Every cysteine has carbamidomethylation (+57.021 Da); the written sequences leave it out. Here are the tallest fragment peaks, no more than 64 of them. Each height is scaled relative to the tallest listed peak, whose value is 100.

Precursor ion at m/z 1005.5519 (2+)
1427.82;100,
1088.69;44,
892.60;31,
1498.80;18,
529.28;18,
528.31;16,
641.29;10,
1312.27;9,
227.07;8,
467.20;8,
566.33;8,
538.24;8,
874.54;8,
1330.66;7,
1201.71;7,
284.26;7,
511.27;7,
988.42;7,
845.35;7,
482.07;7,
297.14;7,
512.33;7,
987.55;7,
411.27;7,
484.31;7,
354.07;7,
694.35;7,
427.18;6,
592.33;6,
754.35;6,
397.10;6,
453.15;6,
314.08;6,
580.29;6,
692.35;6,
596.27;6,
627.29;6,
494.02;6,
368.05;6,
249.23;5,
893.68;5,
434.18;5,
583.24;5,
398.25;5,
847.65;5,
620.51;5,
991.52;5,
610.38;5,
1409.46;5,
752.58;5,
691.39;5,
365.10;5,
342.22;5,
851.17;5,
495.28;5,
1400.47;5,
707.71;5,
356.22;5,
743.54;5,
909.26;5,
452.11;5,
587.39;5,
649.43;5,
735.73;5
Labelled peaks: 580.29 (y(6)), 694.35 (y(8) +GG), 892.60 (y(10) +PT), 1088.69 (y(12) +PV), 1201.71 (y(13) +L), 1330.66 (y(14) +E), 1427.82 (y(15) +P), 1498.80 (y(16) +A), 583.24 (b(7)), 620.51 (y(7)-NH3), 874.54 (y(10)-H2O), 495.28 (b(6)-NH3), 566.33 (b(7)-NH3), 356.22 (a(4)), 484.31 (a(6)), 893.68 (y(10) 13C)
Proposed sequence: GIVNGAAPELPVPTGGPAVGAR(+10) [very likely]
Calculated monoisotopic mass: 2009.0933 Da
Precursor error: -2.0 ppm
Intensity explained: 46%
Bond coverage: 8 of 21
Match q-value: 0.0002
Neutral mass: 2009.089 Da
Residues the ladder does not order: G1-A6, P11-V12, P13-T14, P17-R22

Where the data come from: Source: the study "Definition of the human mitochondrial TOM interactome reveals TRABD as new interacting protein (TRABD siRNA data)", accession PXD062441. Source species: Homo sapiens. Experimental condition: strain: HEK293 Flp-In T-REx; material: whole cell lysate; medium: SILAC DMEM high glucose with 10% dialyzed FBS; time: 72 h after siRNA transfection; silac mix: TRABD siRNA versus non-targeting siRNA. Proteins were subjected to digestion with trypsin. Which instrument and fragmentation? Orbitrap Ascend and HCD. The fragment scans are low resolution (about ±0.5 m/z).